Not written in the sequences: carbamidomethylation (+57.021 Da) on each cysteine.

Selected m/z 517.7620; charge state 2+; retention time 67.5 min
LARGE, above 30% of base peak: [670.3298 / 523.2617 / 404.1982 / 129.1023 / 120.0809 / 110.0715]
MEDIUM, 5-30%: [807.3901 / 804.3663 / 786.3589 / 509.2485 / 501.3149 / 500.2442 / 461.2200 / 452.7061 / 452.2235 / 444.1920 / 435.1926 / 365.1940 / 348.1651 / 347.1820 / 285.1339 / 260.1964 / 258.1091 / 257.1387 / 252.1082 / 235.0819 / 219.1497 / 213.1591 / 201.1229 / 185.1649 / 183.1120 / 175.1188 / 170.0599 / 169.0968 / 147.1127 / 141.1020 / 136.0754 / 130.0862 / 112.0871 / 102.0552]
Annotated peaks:
imm H	110.0715
imm R-NH3	112.0871
imm F	120.0809
imm Y	136.0754
y1	175.1188
internal NH	252.1082
internal HF-CO	257.1387
internal HF	285.1339
b3-H2O	347.1820
b3-NH3	348.1651
b3	365.1940
y6++	404.1982
y3	452.2235
y7-NH3++	452.7061
y7++	461.2200
prec-NH3++	509.2485
y4	523.2617
y5	670.3298
y6	807.3901
Proposed peptides:
1. LNHFANYR	very high
Modifications: none | Formula: C47H67N15O12 | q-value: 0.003 | Cleavage: one end was not made by the enzyme | Order taken from the database: N6-Y7

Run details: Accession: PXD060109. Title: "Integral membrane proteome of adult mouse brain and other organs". Sample: Mus musculus. Proteins were proteolysed with trypsin.